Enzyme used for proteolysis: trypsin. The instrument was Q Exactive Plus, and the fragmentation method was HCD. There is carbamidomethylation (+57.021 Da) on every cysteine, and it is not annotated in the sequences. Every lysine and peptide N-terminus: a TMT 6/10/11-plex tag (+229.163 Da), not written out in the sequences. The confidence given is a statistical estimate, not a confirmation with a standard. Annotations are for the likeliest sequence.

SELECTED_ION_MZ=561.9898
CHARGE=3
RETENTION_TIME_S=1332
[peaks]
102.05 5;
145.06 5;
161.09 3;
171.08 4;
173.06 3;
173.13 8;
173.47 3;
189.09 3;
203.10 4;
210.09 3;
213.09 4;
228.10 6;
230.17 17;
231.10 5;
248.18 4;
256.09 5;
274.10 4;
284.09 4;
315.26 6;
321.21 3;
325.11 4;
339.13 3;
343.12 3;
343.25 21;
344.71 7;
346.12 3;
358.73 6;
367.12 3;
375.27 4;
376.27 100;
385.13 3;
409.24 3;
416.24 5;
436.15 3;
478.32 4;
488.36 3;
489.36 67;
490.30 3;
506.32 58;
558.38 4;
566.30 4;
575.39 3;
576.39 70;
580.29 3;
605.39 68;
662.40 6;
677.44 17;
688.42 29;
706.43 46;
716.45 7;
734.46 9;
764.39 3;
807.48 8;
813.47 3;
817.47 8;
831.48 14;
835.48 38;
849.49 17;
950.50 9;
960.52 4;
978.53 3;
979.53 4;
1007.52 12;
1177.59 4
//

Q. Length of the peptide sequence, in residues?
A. The peptide has 11 residues.

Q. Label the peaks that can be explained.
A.
376.27 → y1
489.36 → y2
576.39 → y3
677.44 → y4
734.46 → y5
849.49 → y6
978.53 → y7
343.25 → b1
506.32 → b2
605.39 → b3
706.43 → b4
835.48 → b5
950.50 → b6
1007.52 → b7
558.38 → y3-H2O
716.45 → y5-H2O
358.73 → y5-H2O(2+)
831.48 → y6-H2O
416.24 → y6-H2O(2+)
960.52 → y7-H2O
688.42 → b4-H2O
817.47 → b5-H2O
1177.59 → b9-H2O
315.26 → a1
478.32 → a2
807.48 → a5
979.53 → a7
145.06 → N[Deamidated]G-CO internal
161.09 → TS-CO internal
171.08 → TS-H2O internal
173.06 → N[Deamidated]G internal
189.09 → TS internal
203.10 → TE-CO internal
213.09 → TE-H2O internal
231.10 → TE internal
256.09 → N[Deamidated]GT-H2O internal
274.10 → N[Deamidated]GT internal
346.12 → TEN[Deamidated] internal
102.05 → immonium E
230.17 → whole tag

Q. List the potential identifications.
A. IYVTEN[Deamidated]GTSLK (prob. 99%)